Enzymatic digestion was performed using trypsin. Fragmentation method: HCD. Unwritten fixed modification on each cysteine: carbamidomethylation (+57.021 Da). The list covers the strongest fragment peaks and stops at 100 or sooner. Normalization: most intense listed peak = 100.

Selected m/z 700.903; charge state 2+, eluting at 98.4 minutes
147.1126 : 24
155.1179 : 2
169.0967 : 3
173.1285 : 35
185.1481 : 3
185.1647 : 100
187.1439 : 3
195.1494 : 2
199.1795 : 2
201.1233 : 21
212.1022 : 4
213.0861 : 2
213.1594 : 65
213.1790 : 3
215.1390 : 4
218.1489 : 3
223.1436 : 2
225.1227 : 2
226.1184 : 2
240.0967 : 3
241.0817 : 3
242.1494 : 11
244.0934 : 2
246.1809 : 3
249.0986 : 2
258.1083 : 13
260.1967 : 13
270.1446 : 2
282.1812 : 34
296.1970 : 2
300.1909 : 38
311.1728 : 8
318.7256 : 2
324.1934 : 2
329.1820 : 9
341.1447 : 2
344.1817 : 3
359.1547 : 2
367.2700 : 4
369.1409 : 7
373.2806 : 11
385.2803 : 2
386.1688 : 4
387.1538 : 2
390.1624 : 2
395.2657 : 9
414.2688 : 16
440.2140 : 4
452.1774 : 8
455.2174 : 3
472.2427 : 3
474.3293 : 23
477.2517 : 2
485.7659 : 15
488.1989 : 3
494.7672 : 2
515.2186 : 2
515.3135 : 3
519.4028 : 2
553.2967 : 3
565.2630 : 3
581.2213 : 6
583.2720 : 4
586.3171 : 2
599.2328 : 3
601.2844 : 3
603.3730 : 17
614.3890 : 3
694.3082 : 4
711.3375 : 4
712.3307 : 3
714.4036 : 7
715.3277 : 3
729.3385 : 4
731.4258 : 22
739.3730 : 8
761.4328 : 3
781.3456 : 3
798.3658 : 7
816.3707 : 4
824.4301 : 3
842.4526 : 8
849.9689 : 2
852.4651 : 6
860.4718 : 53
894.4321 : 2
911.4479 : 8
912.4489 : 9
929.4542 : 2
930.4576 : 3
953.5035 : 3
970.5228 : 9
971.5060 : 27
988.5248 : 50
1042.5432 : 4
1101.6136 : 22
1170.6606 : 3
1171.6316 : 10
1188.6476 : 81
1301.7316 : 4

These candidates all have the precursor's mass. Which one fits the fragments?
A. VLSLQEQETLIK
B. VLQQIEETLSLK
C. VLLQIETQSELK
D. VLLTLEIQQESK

Result: A, VLSLQEQETLIK.

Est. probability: 99%
Ions assigned:
ion	m/z
y(1)	147.1126
internal LS-28	173.1285
a(2)	185.1647
internal TL-28	187.1439
b(2)-18	195.1494
internal LS	201.1233
b(2)	213.1594
internal TL	215.1390
internal QE-18	240.0967
internal LQ	242.1494
internal QE	258.1083
y(2)	260.1967
b(3)-18	282.1812
b(3)	300.1909
internal SLQ-18	311.1728
internal SLQ	329.1820
internal QET-18	341.1447
internal ETL	344.1817
internal QET	359.1547
internal EQE-18	369.1409
y(3)	373.2806
internal QEQ	386.1688
internal EQE	387.1538
b(4)-18	395.2657
internal QETL	472.2427
y(4)	474.3293
y(8)-18^2	485.7659
internal EQET	488.1989
y(8)^2	494.7672
y(10)-17^2	586.3171
y(5)	603.3730
y(6)-17	714.4036
y(6)	731.4258
y(7)-18	842.4526
y(7)	860.4718
y(8)-18	970.5228
y(8)-17	971.5060
y(8)	988.5248
y(9)	1101.6136
y(10)	1188.6476
y(11)	1301.7316